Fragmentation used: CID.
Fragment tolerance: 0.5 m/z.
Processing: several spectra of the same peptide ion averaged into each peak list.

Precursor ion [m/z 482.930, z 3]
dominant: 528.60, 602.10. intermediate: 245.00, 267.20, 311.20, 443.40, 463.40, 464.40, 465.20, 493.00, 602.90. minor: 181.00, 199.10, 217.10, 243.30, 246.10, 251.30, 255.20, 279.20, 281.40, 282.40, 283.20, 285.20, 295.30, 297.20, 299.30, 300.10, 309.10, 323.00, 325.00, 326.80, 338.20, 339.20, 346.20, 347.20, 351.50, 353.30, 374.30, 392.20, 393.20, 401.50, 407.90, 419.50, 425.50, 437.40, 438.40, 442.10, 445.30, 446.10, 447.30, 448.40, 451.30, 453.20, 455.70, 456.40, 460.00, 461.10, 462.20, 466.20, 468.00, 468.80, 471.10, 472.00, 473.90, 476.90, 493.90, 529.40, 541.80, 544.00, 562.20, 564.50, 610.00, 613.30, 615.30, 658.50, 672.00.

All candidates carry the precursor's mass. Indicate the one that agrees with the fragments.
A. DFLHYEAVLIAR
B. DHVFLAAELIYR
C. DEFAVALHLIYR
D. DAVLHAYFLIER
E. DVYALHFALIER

C (DEFAVALHLIYR). Matched fragment ions of the b and y series: 5 for A, 6 for B, 15 for C, 2 for D and 3 for E.

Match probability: 99%
Matched peaks:
y6^2+	407.90
y7^2+	443.40
y8^2+	493.00
y9^2+	528.60
y10^2+	602.10
b2	245.00
b3	392.20
b4	463.40
b4-H2O	445.30
a2	217.10
b3 isotope	393.20